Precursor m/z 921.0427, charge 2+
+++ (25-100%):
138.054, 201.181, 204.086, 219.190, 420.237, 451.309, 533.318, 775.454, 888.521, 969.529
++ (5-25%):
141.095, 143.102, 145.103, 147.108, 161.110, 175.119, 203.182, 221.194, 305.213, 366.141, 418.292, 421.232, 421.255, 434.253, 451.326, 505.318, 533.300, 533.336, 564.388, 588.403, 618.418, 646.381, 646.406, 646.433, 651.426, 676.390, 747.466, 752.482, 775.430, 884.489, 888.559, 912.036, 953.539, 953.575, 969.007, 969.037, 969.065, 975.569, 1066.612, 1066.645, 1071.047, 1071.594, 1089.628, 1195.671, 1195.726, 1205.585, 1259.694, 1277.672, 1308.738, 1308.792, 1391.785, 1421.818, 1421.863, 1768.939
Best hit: (+304.21)-DILEISNTSLK(+304.21)
Estimated probability: 0.99
Modifications: an iTRAQ 8-plex tag on the N-terminus and an iTRAQ 8-plex tag on K11 | Mass error: -3.2 ppm | Cleavages seen: 10 of 10 | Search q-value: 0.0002 | Observed mass: 1840.071 Da
Peaks accounted for: y1 451.326, y3 651.426, y4 752.482, y6 953.539, y7 1066.645, y8 1195.671, y9 1308.792, y10 1421.863, b1 420.237, b2 533.318, b3 646.406, b4 775.454, b5 888.521, b6 975.569, b7 1089.628, b9 1277.672, y9-NH3++ 646.381, b7-H2O 1071.594, b9-H2O 1259.694, a3 618.418, precursor-H2O++ 912.036, tag ion 305.213

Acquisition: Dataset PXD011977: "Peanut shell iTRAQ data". Organism: Arachis hypogaea. Recorded for this sample: run type: fraction series; material: shell; extract: high-pH reversed-phase peptide fraction; itraq channels: mixed treatment conditions. Peptides were produced with trypsin as the protease. Mass spectrometer used: TripleTOF 5600.